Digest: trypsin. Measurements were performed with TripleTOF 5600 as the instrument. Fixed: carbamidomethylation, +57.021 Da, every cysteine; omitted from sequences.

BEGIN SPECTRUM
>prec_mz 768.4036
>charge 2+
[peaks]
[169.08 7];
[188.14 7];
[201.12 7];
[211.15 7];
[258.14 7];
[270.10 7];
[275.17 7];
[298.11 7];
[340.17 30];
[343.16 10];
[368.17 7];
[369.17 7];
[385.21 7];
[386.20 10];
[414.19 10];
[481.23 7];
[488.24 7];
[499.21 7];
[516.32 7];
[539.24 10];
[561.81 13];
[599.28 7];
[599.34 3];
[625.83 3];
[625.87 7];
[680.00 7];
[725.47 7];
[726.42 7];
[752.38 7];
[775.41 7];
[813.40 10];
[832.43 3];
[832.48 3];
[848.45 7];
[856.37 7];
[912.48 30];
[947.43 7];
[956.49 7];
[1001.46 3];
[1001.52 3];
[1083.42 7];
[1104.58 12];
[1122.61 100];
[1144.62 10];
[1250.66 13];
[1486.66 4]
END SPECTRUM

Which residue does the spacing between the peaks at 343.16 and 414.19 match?
They sit 71.03 apart, and that matches alanine (A) (residue mass 71.04).

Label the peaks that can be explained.
y2 +QK at 275.17 | y4 +LQ at 516.32 | y6 +CH at 813.40 | y7 +V at 912.48 | y9 +PL at 1122.61 | y9 2+ at 561.81 | y11 +GA at 1250.66 | y11 2+ at 625.83 | b4 at 343.16 | b5 +A at 414.19 | y3-NH3 at 386.20 | a3 at 258.14 | CHLQ internal at 539.24

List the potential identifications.
GDLGAPLVCHLQQK, probability 99%

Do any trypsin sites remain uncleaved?
No, none.

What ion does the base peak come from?
At m/z 1122.61: y9, corresponding to the last 9 residues (PLVCHLQQK), charge 1+.